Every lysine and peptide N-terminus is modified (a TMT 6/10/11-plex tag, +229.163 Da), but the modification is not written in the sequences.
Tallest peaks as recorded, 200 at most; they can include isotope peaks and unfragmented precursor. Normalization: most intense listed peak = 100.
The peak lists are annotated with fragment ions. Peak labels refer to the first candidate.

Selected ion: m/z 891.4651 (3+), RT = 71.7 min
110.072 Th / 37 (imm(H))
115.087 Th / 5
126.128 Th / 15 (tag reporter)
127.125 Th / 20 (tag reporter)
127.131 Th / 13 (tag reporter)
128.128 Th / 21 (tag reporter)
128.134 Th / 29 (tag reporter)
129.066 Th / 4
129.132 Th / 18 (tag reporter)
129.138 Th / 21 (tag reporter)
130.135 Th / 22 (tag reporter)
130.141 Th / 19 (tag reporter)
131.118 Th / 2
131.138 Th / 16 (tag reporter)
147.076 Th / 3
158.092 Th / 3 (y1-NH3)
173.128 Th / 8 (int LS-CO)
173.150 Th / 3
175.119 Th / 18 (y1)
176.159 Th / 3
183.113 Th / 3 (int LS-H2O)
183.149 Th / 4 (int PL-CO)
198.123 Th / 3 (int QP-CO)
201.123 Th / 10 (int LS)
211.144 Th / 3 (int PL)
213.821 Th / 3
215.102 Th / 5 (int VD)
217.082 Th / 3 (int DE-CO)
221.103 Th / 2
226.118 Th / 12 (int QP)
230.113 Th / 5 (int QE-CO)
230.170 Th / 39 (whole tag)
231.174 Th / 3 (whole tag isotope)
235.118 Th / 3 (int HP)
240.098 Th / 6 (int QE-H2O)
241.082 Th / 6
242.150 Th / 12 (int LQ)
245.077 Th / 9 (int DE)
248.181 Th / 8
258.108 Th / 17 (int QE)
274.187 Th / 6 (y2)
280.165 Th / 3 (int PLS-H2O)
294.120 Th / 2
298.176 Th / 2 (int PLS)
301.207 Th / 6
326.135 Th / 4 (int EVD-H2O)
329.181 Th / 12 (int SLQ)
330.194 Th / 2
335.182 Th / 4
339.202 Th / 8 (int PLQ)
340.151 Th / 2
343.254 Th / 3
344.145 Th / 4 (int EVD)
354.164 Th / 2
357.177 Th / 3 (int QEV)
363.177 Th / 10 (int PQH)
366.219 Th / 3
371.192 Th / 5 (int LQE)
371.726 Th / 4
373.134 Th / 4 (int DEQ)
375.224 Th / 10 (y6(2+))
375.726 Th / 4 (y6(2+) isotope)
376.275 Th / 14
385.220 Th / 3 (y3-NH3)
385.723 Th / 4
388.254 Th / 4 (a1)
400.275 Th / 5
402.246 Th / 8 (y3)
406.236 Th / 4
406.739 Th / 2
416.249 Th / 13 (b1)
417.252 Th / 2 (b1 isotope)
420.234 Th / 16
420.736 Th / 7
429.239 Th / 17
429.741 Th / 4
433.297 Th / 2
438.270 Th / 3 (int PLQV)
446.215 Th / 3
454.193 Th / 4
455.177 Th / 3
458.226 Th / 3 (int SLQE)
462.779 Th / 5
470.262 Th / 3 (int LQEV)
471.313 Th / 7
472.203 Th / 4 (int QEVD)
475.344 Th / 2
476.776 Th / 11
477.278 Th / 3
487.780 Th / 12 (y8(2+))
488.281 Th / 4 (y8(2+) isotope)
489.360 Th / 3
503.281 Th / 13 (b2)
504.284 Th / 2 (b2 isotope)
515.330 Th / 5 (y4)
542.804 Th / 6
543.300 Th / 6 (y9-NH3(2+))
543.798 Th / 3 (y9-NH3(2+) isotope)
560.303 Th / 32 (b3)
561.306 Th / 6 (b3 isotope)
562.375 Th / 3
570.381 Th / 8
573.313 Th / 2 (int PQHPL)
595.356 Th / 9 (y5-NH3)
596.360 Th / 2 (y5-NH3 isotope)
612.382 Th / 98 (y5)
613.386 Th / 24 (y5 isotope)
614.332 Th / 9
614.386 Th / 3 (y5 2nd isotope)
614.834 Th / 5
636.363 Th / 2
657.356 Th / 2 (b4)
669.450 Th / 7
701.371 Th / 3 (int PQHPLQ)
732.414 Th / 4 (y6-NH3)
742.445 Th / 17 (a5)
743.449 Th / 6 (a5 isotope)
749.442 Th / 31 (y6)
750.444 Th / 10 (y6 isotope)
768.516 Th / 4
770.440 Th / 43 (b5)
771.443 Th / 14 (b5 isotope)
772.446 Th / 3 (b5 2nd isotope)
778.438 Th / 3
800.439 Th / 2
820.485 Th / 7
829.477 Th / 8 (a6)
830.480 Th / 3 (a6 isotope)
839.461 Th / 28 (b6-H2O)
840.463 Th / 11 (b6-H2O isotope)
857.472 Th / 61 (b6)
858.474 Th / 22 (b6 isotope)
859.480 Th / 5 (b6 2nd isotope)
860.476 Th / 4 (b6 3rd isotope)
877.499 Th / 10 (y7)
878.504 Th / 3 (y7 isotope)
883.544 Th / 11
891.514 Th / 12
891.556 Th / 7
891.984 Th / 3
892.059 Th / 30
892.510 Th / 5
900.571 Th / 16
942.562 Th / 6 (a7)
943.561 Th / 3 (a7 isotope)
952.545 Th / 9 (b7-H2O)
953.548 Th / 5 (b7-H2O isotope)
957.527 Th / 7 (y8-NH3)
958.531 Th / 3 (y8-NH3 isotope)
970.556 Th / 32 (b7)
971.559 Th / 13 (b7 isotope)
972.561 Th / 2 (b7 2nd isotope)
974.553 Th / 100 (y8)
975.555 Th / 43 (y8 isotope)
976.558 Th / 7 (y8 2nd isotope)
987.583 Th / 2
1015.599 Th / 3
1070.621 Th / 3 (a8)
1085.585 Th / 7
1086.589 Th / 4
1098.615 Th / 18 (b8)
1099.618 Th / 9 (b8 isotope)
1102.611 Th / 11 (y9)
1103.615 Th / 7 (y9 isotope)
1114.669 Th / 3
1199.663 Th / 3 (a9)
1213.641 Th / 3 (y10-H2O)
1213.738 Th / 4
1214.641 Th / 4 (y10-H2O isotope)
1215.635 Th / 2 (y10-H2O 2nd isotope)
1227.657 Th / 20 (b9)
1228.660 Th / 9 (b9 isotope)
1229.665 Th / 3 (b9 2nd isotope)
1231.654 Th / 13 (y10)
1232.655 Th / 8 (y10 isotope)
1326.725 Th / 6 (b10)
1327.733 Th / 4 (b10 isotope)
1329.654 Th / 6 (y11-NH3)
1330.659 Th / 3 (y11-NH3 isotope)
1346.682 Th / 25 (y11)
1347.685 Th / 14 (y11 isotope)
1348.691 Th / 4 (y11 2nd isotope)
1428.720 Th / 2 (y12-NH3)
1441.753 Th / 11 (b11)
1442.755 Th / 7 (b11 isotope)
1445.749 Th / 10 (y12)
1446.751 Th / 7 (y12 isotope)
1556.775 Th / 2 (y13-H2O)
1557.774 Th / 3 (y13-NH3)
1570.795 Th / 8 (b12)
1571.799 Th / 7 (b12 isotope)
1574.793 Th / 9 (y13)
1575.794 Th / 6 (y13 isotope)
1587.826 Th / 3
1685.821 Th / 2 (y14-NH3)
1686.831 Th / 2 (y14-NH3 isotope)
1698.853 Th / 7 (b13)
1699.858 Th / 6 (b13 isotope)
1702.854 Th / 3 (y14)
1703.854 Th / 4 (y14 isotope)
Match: WSGPLSLQEVDEQPQHPLQVR (confidence 0.99)
Modifications: only the fixed ones
Calculated monoisotopic mass: 2671.3921 Da
Explained intensity: 81%
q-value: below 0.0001
Order taken from the database: none

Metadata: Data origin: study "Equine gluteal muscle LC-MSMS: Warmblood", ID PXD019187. The sample was obtained from Equus caballus. Conditions of this sample: strain: Warmblood; material: gluteus medius muscle; mixed groups: myofibrillar myopathy and control horses in one TMT10 set; extract: RIPA buffer protein extract, tryptic peptides. Protease for the digest: trypsin. The mass spectrometer used for acquisition was Q Exactive HF.